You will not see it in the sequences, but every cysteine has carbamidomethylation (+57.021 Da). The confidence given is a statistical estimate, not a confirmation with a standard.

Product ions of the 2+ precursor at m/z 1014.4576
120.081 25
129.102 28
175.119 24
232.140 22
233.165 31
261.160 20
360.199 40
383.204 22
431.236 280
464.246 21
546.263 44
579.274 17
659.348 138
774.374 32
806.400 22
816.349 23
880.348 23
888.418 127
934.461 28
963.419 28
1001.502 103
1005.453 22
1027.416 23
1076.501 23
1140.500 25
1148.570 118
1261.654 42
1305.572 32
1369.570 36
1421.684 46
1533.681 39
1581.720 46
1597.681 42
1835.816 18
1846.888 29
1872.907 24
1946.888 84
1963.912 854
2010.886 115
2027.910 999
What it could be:
#1 KGNM[+15.9949]CCLFINDLDAGAGR 0.99
PTMs: oxidation on M4
Error: -0.8 ppm
Matched intensity: 66%
Bond coverage: 13 of 17
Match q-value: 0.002
Observed mass: 2026.901 Da
Annotation: {"120.08": "immonium F", "175.12": "y1", "232.14": "y2", "360.20": "y4", "383.20": "b4-CH4SO", "431.24": "y5", "546.26": "y6", "659.35": "y7", "774.37": "y8", "816.35": "b7-CH4SO", "880.35": "b7", "888.42": "y9", "963.42": "b8-CH4SO", "1001.50": "y10", "1005.45": "parent-H2O²⁺", "1027.42": "b8", "1076.50": "b9-CH4SO", "1140.50": "b9", "1148.57": "y11", "1261.65": "y12", "1305.57": "b11-CH4SO", "1369.57": "b11", "1421.68": "y13", "1533.68": "b13-CH4SO", "1581.72": "y14", "1597.68": "b13", "1835.82": "y17-CH4SO", "2027.91": "parent"}

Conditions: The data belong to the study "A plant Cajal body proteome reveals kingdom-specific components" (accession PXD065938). The sample comes from Nicotiana benthamiana. Sample conditions: material: leaf; extract: streptavidin-enriched biotinylated proteins; treatment: biotin labelling; method: Q Exactive HF, top7; pooled peak list. The digesting enzyme was trypsin. These are deconvoluted peaks, so an ion of higher charge, the precursor included, can appear at its 1+ m/z.